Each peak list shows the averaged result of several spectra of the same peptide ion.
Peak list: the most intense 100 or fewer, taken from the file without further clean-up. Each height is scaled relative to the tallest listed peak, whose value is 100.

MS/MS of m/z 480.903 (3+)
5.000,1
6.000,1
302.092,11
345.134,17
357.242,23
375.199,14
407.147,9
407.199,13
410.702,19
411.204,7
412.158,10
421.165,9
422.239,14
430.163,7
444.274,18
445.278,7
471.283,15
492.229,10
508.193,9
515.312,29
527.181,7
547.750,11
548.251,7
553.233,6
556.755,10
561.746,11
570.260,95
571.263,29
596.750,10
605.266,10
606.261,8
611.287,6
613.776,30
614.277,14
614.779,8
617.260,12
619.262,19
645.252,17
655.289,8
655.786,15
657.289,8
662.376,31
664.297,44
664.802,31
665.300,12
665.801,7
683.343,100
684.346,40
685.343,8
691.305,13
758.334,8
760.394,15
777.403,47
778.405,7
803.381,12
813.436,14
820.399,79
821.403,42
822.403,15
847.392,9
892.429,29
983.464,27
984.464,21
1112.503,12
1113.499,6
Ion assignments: y3 +MTR 407.199; y4 +Y 570.260; y5 +I 683.343; y6 +H 820.399; y6++ 410.702; y7 +Y 983.464; y7++ 492.229; y8 +E 1112.503; y8++ 556.755; y9++ +N 613.776; y10++ +T 664.297; b6 758.334; y4-NH3 553.233; y6-NH3 803.381; y8-H2O++ 547.750; y9-NH3++ 605.266; y10-H2O++ 655.289; y10-NH3++ 655.786; internal TNE 345.134; internal NEY 407.147; internal EYH-H2O 412.158; internal EYH 430.163; internal TNEY 508.193; y6++ iso1 411.204; y8-H2O++ iso1 548.251; y4 iso1 571.263; y9++ iso1 614.277; y9++ iso2 614.779; y10++ iso1 664.802; y10++ iso2 665.300; y10++ iso3 665.801; y5 iso1 684.346; y5 iso2 685.343; y6 iso1 821.403; y6 iso2 822.403; y7 iso1 984.464; y8 iso1 1113.499
Proposed peptides:
1) LTNEYHIYMTR - 99%
Modified residues: none
Chemical formula: C64H97N17O19S
Explained intensity: 67%

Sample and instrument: Species sampled: Zea mays. Precursors were fragmented using CID.